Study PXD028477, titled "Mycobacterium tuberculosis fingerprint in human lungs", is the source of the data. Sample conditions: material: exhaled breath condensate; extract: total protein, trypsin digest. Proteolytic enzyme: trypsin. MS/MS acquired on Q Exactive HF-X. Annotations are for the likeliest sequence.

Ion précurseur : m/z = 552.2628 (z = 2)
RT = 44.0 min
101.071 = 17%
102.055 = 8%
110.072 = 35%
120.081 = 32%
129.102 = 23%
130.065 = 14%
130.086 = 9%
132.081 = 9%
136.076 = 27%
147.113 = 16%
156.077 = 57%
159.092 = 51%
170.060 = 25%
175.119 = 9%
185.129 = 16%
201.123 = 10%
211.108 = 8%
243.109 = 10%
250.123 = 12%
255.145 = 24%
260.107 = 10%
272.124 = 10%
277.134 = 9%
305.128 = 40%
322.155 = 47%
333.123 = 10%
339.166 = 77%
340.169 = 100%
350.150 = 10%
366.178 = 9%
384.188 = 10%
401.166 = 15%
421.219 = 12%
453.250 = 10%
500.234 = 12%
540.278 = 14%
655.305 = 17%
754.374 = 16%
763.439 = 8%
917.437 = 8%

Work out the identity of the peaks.
156.077 [y1]; 159.092 [imm(W)]; 322.155 [a2]; 110.072 [imm(H)]; 136.076 [imm(Y)]; 255.145 [y2]; 655.305 [y6]; 754.374 [y7]; 401.166 [internal-DGVE]; 540.278 [y5]; 421.219 [a3]; 350.150 [b2]; 272.124 [internal-VDG]; 384.188 [y3]; 366.178 [y3-H2O]; 102.055 [imm(E)]; 917.437 [y8]

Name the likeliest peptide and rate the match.
WYVDGVEVH
ID confidence: secure

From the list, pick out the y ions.
y1, y2, y3, y5, y6, y7 and y8.

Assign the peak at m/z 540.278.
The signal at m/z 540.278 is annotated y5: the last 5 residues (GVEVH), charge 1+.